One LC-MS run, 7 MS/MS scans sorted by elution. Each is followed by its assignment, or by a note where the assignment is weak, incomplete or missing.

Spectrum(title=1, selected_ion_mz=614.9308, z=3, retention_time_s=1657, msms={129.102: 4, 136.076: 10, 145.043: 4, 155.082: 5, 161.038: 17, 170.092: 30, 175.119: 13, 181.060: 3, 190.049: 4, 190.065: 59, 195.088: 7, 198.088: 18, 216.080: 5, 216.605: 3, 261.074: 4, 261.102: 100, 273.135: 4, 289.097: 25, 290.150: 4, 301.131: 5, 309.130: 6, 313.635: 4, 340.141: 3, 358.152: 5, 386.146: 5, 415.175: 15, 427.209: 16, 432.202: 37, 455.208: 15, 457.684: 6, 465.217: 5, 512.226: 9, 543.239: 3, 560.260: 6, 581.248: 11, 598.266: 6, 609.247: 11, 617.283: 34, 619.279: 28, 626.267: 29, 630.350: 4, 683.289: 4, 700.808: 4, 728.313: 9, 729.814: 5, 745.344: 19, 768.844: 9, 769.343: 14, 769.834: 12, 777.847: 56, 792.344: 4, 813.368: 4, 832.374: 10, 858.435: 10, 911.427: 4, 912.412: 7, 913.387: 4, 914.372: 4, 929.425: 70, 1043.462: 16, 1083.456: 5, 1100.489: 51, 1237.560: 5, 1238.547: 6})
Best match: (cam)-C(cam)APGYHGNPSQGQPC(cam)R
Confidence: moderate
Lower-ranked matches: none close
Assignments:
136.076 immonium Y
155.082 int. PG
175.119 y1
190.065 a1
195.088 int. HG
216.605 y3^2
261.102 a2
273.135 int. YH-CO
289.097 b2
301.131 int. YH
309.130 int. HGN
358.152 a3
386.146 b3
415.175 y3-NH3
432.202 y3
457.684 b8^2
465.217 y8^2
512.226 int. PGYHG
543.239 y4-NH3
560.260 y4
609.247 precursor-NH3^3
617.283 y5
619.279 y11^2
626.267 int. PGYHGN
700.808 y12^2
728.313 y6-NH3
745.344 y6
768.844 y14-H2O^2
769.343 y14-NH3^2
777.847 y14^2
813.368 y15^2
832.374 y7
911.427 y8-H2O
929.425 y8
1043.462 y9
1083.456 y10-NH3
1100.489 y10
1237.560 y11

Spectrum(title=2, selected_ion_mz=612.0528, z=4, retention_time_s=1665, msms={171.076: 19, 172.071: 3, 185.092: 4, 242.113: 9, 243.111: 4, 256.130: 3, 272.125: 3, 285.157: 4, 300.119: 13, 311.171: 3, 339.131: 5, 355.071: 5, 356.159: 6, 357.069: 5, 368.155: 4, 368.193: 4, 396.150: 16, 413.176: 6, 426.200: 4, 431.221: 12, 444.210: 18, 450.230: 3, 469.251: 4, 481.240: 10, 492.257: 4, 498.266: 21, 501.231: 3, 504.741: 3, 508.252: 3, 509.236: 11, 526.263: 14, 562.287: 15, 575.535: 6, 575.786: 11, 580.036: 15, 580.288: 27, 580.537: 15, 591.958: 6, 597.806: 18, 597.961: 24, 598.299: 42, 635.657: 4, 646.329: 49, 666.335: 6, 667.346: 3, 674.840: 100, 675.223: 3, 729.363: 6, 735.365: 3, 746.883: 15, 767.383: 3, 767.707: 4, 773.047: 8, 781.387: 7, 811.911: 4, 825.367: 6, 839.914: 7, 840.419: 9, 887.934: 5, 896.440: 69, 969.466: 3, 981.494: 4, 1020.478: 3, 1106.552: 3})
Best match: GAP(ox)GANGLP(ox)GEKGP(ox)AGERGGP(ox)GPAGPR
Confidence: very weak
Lower-ranked matches: none close
Assignments:
242.113 b3
243.111 int. GAN
285.157 int. NGL
300.119 int. P(ox)GE
356.159 int. P(ox)GAN
413.176 int. P(ox)GANG
469.251 y10^2
526.263 int. P(ox)GANGL
562.287 y12^2
580.036 y25^4
580.288 y25^4 iso1
580.537 y25^4 iso2
597.806 y13^2
597.961 y19^3
598.299 y19^3 iso1
635.657 y20^3
667.346 y7
735.365 y24^3
746.883 y16^2
773.047 y25^3
781.387 y9
839.914 y18^2
840.419 y18^2 iso1
887.934 y19-NH3^2
896.440 y19^2
981.494 y21^2

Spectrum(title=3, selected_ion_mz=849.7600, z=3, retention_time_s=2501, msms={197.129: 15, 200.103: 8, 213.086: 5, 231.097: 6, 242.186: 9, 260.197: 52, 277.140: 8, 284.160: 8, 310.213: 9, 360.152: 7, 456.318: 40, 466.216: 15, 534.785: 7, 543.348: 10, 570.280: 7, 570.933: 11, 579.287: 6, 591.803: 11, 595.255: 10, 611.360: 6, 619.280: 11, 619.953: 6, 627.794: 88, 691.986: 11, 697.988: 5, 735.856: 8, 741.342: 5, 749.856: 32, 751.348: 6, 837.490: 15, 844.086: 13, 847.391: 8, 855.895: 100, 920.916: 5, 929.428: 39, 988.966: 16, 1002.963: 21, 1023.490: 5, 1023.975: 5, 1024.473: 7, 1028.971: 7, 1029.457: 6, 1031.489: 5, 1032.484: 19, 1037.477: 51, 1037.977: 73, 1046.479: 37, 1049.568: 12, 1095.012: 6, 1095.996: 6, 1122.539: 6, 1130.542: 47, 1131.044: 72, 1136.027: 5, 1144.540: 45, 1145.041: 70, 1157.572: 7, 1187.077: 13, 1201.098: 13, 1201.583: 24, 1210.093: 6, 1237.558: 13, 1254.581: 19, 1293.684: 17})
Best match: H(cam)RDETSLSRDPFPDFFSPVLK
Confidence: weak
Lower-ranked matches: HRD(cam)ETSLSRDPFPDFFSPVLK (very weak)
Assignments for the first candidate:
197.129 int. PV
213.086 int. DP
231.097 int. ET
242.186 y2-H2O
260.197 y2
284.160 int. SPV
310.213 int. PVL
360.152 int. DPF
456.318 y4
466.216 b3
543.348 y5
570.280 b9^2
595.255 b4
619.280 b10-NH3^2
627.794 b10^2
741.342 b12-NH3^2
749.856 b12^2
751.348 int. PFPDFF
837.490 y7
844.086 precursor-NH3^3
855.895 b14^2
920.916 b15-NH3^2
929.428 b15^2
1002.963 b16^2
1037.477 b17-H2O^2
1037.977 b17-H2O^2 iso1
1046.479 b17^2
1049.568 y9
1095.012 b18^2
1136.027 b19-NH3^2
1144.540 b19^2
1145.041 b19^2 iso1
1237.558 b10-NH3
1254.581 b10
1293.684 y11

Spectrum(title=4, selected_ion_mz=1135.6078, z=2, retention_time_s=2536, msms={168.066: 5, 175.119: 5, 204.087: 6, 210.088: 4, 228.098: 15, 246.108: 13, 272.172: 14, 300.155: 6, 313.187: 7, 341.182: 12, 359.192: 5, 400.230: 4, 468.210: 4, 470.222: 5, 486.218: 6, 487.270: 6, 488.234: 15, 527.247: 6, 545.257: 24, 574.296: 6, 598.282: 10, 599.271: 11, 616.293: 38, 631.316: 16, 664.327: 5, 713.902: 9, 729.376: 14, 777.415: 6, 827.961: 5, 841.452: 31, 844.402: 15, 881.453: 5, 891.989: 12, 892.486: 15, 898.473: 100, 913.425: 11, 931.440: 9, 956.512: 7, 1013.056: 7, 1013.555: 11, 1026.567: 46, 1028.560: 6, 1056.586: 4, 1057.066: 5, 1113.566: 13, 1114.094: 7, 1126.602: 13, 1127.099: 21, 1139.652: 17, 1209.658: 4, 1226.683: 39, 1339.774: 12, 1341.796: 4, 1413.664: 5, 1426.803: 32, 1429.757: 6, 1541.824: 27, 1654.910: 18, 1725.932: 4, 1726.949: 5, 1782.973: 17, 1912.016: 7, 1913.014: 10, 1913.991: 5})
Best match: (cam)-TSLEGALDSLSLKGPLGSSQPR
Confidence: moderate
Lower-ranked matches: none close
Assignments:
175.119 y1
228.098 b2-H2O
246.108 b2
272.172 y2
300.155 int. LEG
341.182 b3-H2O
359.192 b3
400.230 y3
470.222 b4-H2O
488.234 b4
527.247 b5-H2O
545.257 b5
574.296 y5
598.282 b6-H2O
616.293 b6
631.316 y6
713.902 y14^2
729.376 b7
827.961 y16^2
841.452 y8
844.402 b8
881.453 y9-NH3
891.989 y18^2
892.486 b18^2
898.473 y9
913.425 b9-H2O
931.440 b9
956.512 y19^2
1013.056 y20^2
1013.555 y20^2 iso1
1026.567 y10
1126.602 precursor-H2O^2
1127.099 precursor-NH3^2
1139.652 y11
1209.658 y12-NH3
1226.683 y12
1339.774 y13
1426.803 y14
1429.757 b14
1541.824 y15
1654.910 y16
1725.932 y17
1726.949 y17 iso1
1782.973 y18
1912.016 y19
1913.014 y19 iso1

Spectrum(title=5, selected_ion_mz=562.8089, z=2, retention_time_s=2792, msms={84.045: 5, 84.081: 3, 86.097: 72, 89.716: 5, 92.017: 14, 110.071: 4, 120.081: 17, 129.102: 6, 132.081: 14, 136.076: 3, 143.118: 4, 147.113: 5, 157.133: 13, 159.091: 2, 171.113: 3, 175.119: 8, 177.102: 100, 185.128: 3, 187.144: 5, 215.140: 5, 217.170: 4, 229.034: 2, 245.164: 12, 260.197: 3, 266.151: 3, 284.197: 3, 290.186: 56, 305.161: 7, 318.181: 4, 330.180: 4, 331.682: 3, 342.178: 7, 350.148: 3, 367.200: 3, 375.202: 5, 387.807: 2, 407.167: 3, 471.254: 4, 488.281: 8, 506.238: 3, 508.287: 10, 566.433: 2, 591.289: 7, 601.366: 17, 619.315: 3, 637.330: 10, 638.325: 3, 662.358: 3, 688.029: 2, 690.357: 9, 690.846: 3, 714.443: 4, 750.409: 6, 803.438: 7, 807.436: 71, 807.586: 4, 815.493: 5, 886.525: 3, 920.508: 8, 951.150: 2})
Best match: (cam)-FIGLESVFR
Confidence: strong
Lower-ranked matches: none close
Assignments:
84.045 immonium E-H2O
86.097 immonium L/I
120.081 immonium F
143.118 int. IG-CO
171.113 int. IG
175.119 y1
177.102 a1
284.197 int. IGL
290.186 a2
305.161 y2-NH3
318.181 b2
367.200 y6-NH3^2
375.202 b3
488.281 b4
508.287 y4
619.315 y5-H2O
637.330 y5
750.409 y6
803.438 b7
807.436 y7
920.508 y8

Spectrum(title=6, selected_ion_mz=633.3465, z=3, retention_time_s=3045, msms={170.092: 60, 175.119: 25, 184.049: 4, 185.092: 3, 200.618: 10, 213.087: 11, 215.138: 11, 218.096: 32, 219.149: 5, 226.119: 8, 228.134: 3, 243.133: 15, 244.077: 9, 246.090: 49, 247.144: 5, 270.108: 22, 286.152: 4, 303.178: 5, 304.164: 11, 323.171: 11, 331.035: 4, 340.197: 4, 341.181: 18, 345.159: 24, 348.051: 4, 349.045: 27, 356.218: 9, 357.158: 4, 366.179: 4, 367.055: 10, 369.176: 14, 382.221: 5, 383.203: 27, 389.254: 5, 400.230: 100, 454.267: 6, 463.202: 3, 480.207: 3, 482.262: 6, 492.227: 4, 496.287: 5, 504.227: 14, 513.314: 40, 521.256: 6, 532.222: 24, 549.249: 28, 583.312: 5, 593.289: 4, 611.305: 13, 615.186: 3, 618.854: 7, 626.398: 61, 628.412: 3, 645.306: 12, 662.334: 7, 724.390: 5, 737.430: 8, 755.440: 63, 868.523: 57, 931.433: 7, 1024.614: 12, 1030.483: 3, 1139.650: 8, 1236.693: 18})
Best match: (cam)-GMVFGIPDGVLELIPQR
Confidence: moderate
Lower-ranked matches: none close
Assignments:
175.119 y1
185.092 int. PD-CO
200.618 y3^2
213.087 int. PD
215.138 int. LE-CO
218.096 a2
219.149 int. VF-CO
226.119 int. PQ
243.133 int. LE
246.090 b2
247.144 int. VF
270.108 int. PDG
286.152 y2-NH3
303.178 y2
304.164 int. VFG
345.159 b3
356.218 int. LEL
369.176 int. PDGV
382.221 y3-H2O
383.203 y3-NH3
400.230 y3
482.262 int. PDGVL
492.227 b4
496.287 y4-NH3
513.314 y4
521.256 a5
549.249 b5
611.305 int. PDGVLE
618.854 y11^2
626.398 y5
662.334 b6
737.430 y6-H2O
755.440 y6
868.523 y7
931.433 b9
1024.614 y9
1139.650 y10
1236.693 y11

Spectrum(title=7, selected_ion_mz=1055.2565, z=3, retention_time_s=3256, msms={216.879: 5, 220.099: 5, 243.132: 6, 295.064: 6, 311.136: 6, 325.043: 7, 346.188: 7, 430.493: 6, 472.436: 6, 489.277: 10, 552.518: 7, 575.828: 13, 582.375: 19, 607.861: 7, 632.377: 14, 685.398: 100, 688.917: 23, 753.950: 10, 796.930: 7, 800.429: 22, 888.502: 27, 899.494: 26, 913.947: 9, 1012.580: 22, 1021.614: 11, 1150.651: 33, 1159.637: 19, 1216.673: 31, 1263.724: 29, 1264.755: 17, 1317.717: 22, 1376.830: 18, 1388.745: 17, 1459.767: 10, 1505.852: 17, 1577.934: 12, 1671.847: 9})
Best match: (carb)-IGLVRPGTALELLEAQAATGFIVDPVSNLR
Confidence: moderate
Lower-ranked matches: none close
Assignments:
243.132 int. LE
489.277 y4
575.828 b11^2
582.375 b5
632.377 b12^2
685.398 y6
688.917 b13^2
800.429 y7
888.502 b17^2
899.494 y8
1012.580 y9
1021.614 b10
1150.651 b11
1159.637 y10
1216.673 y11
1263.724 b12
1317.717 y12
1376.830 b13
1388.745 y13
1459.767 y14
1505.852 b14

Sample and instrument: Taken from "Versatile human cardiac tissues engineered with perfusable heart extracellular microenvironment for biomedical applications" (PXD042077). Species of origin: Sus scrofa domesticus. Sample details: material: decellularized heart extracellular matrix hydrogel. Enzyme: trypsin. Precursors were fragmented using HCD; instrument: Q Exactive HF.